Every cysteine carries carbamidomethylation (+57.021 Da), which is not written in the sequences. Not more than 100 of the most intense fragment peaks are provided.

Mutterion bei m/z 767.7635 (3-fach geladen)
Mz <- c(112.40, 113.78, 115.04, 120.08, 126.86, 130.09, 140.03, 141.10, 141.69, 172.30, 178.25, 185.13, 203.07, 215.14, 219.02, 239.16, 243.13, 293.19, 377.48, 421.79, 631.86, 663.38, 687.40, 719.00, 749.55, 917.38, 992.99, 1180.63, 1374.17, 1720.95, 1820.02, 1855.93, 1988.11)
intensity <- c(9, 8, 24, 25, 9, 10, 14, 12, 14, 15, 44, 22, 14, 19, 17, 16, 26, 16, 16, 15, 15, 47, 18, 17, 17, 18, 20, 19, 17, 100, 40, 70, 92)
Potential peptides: none found

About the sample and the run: Derived from Homo sapiens. Sample details: strain: Jurkat T cells with heavy-labelled Raji B cells; material: PD-1-OST affinity-purified complexes from cell lysate; extract: Strep-Tactin affinity purification. Protein digestion was performed with trypsin. Spectra were acquired on Orbitrap Fusion Lumos. Multiply charged fragments may be listed at their singly charged m/z, since the data were charge-deconvoluted.